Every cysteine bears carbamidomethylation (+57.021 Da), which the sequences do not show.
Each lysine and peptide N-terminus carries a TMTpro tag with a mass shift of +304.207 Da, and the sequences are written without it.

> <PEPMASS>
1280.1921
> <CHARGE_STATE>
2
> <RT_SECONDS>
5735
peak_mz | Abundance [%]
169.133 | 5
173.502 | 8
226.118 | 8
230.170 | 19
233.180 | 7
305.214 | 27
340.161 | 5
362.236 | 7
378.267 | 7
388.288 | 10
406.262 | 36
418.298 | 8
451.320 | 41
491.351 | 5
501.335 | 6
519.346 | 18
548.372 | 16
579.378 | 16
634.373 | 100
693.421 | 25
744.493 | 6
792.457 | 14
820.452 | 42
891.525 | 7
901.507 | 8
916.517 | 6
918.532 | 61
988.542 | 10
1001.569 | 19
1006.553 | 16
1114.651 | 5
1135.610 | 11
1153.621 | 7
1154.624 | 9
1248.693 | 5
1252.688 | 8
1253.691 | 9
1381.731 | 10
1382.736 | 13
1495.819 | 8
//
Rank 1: TIDWVSFVEIM[+15.9949]PQNQK [0.99]
Precursor error: -0.1 ppm
Intensity explained: 83%
Backbone bonds with an ion: 12 of 15
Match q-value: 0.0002
Precursor neutral mass: 2558.370 Da
Residues whose order the peaks leave open: V5-S6, I10-M11, P12-Q13
Fragment annotation: 451.320 = y1, 579.378 = y2, 693.421 = y3, 918.532 = y5, 406.262 = b1, 519.346 = b2, 634.373 = b3, 820.452 = b4, 1006.553 = b6, 1153.621 = b7, 1252.688 = b8, 1381.731 = b9, 1001.569 = y6-CH4SO, 1114.651 = y7-CH4SO, 501.335 = b2-H2O, 901.507 = b5-H2O, 988.542 = b6-H2O, 1135.610 = b7-H2O, 378.267 = a1, 491.351 = a2, 792.457 = a4, 226.118 = PQ internal, 340.161 = PQN internal, 305.214 = cleaved tag, 1154.624 = b7 iso1, 1253.691 = b8 iso1, 1382.736 = b9 iso1

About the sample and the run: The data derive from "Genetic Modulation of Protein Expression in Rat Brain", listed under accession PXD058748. The sample was prepared from Rattus norvegicus. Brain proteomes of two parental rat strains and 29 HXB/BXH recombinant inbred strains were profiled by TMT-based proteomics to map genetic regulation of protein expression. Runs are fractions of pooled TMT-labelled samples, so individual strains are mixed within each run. Conditions of this sample: material: whole brain. The sample was digested using trypsin. Note that the data were acquired on Orbitrap Fusion with HCD fragmentation.